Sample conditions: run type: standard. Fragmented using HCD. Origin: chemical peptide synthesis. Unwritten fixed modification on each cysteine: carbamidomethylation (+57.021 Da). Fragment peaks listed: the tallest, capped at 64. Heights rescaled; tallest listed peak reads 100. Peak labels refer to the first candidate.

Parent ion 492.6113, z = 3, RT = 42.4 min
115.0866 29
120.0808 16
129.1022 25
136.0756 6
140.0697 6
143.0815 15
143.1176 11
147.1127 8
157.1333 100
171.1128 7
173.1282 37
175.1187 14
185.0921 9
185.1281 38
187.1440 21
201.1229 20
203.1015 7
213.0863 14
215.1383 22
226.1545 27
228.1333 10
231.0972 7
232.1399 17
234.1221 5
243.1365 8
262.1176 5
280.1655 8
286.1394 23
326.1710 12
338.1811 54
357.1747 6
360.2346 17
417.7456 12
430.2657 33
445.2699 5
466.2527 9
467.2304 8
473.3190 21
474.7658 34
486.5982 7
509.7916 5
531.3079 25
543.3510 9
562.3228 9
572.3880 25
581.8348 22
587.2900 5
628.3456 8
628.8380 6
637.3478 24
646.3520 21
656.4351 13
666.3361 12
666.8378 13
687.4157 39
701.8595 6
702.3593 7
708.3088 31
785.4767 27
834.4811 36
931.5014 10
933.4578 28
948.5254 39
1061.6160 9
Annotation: 157.1333 = a2; 948.5254 = y8; 687.4157 = y6; 185.1281 = b2; 834.4811 = y7; 474.7658 = y8²⁺; 531.3079 = y9²⁺; 572.3880 = y5; 637.3478 = y11-H2O²⁺; 581.8348 = y10²⁺; 215.1383 = int(TL); 646.3520 = y11²⁺; 187.1440 = int(TL-CO); 473.3190 = y4; 232.1399 = y2; 360.2346 = y3; 120.0808 = imm F; 213.0863 = int(ET-H2O); 175.1187 = y1; 417.7456 = y7²⁺; 228.1333 = int(LN); 931.5014 = y8-NH3; 466.2527 = y8-NH3²⁺; 1061.6160 = y9; 231.0972 = int(ET); 203.1015 = int(ET-CO); 262.1176 = int(NF); 234.1221 = int(NF-CO)
Shortlist:
1. ALETLNFDVIKGR (0.99)
Modified residues: none | Matched intensity: 53% | Backbone bonds with an ion: 11 of 12 | Precursor neutral mass: 1474.812 Da